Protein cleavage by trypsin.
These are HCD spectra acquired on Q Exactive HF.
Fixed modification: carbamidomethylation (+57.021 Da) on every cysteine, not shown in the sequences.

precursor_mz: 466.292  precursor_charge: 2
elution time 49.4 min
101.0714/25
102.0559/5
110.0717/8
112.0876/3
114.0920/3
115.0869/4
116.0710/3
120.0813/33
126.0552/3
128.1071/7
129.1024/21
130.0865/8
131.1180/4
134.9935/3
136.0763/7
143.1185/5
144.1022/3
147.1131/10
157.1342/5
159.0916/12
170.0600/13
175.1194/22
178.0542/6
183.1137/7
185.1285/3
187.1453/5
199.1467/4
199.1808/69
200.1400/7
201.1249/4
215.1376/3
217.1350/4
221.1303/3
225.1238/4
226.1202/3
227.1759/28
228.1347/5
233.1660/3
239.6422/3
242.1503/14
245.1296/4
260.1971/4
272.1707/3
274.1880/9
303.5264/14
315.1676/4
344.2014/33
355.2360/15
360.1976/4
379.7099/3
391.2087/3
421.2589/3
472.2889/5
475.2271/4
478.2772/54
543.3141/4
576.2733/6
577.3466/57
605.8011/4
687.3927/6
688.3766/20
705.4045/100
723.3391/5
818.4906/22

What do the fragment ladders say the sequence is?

The precursor ion (m/z 466.292, charge 2+) has a neutral mass of 930.569 Da.

y ladder as read from the C-terminus, with water plus a proton (19.018) as the base:
y1 175.1194: +156.1016 = R
y2 274.1880: +99.0686 = V
y3 421.2589: +147.0709 = F
y4 478.2772: +57.0183 = G
y5 577.3466: +99.0694 = V
y6 705.4045: +128.0579 = Q
y7 818.4906: +113.0861 = L/I
From the end of the y ladder to the whole peptide (MH+): 113.09 = L/I

Reading the b ions from the N-terminus, with a proton (1.007) as the start:
b2 227.1759: +226.1686 = possibly L/I + L/I
b3 355.2360: +128.0601 = Q

The spectrum is assigned to ILQVGFVR, calculated mass 930.565 Da. Telling L from I takes more than these masses.

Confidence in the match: confident, 99%
Ions assigned: 101.0714 = Imm-Q, 112.0876 = Imm-R-NH3, 120.0813 = Imm-F, 175.1194 = y1+, 199.1808 = a2+, 200.1400 = internal-QV-CO, 227.1759 = b2+, 228.1347 = internal-QV, 239.6422 = y4++, 242.1503 = internal-LQ, 274.1880 = y2+, 355.2360 = b3+, 421.2589 = y3+, 478.2772 = y4+, 577.3466 = y5+, 688.3766 = y6-NH3+, 705.4045 = y6+, 818.4906 = y7+